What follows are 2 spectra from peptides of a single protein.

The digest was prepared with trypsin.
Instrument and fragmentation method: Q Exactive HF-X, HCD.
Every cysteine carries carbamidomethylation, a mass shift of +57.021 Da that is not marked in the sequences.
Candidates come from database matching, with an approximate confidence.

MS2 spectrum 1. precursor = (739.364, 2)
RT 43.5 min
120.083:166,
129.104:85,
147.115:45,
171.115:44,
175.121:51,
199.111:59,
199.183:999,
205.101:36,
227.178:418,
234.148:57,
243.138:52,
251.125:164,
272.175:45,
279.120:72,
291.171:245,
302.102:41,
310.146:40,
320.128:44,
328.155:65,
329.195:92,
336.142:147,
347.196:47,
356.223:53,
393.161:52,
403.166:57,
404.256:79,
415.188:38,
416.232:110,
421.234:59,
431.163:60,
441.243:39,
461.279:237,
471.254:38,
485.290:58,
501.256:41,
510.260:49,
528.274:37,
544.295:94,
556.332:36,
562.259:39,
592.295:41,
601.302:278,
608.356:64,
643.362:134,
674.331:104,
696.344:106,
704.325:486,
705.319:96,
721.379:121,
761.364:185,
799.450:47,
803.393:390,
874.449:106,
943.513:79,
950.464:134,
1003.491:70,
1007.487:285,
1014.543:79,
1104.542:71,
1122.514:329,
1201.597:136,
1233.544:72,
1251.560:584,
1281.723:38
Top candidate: LIEDGFVCQSGPR - strong
Peak identities:
- 175.121: y1
- 272.175: y2
- 329.195: y3
- 416.232: y4
- 544.295: y5
- 704.325: y6
- 803.393: y7
- 950.464: y8
- 1007.487: y9
- 1122.514: y10
- 1251.560: y11
- 227.178: b2
- 356.223: b3
- 471.254: b4
- 528.274: b5
- 1233.544: y11-H2O
- 510.260: b5-H2O
- 199.183: a2
- 243.138: int. IE
- 302.102: int. EDG
- 320.128: int. DGF
- 415.188: int. IEDG
- 120.083: imm F
Looks chimeric with: FGGGNILM(ox)KPAVAGSGVSAGGPVR (3+, m/z 739.07): b2 205.101, y5 485.290, y6 556.332, y7 643.362, y9 799.450, y11 943.513, y12 1014.543

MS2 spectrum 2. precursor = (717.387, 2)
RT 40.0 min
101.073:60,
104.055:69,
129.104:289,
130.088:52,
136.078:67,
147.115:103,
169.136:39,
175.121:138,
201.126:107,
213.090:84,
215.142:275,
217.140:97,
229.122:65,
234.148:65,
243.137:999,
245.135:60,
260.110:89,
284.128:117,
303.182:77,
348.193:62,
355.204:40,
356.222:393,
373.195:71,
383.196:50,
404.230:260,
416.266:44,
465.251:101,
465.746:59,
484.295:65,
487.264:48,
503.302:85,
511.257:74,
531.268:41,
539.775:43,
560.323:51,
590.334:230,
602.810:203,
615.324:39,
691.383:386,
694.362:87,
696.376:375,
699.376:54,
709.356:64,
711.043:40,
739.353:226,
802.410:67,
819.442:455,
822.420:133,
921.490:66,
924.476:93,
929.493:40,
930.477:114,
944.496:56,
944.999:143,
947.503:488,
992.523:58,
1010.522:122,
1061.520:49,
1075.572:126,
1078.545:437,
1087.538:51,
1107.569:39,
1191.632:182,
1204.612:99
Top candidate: LEIMQQTSVTQR - very strong
Peak identities:
- 175.121: y1
- 303.182: y2
- 404.230: y3
- 503.302: y4
- 590.334: y5
- 691.383: y6
- 819.442: y7
- 947.503: y8
- 1078.545: y9
- 539.775: y9(2+)
- 1191.632: y10
- 243.137: b2
- 356.222: b3
- 487.264: b4
- 615.324: b5
- 802.410: y7-NH3
- 929.493: y8-H2O
- 930.477: y8-NH3
- 465.251: y8-H2O(2+)
- 465.746: y8-NH3(2+)
- 1061.520: y9-NH3
- 531.268: y9-NH3(2+)
- 215.142: a2
- 201.126: int. VT
- 217.140: int. IM-CO
- 245.135: int. IM
- 260.110: int. MQ
- 373.195: int. IMQ
- 101.073: imm Q
- 104.055: imm M
Looks chimeric with: RDVLPDPMYNSK (2+, m/z 717.87): y1 147.115, y2 234.148, y3 348.193, b4 484.295, y4 511.257, b6 696.376, y6 739.353, b8 924.476, b9 1087.538

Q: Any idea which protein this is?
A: Glyoxalase/bleomycin resistance/extradiol dioxygenase family protein (CKN69_04960, A0A2R8A3W9, Carnobacterium divergens).

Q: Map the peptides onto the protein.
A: LEIMQQTSVTQR (52-63), LIEDGFVCQSGPR (91-103).

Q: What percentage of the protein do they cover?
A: The protein has 126 residues and they cover 25 of them (20%).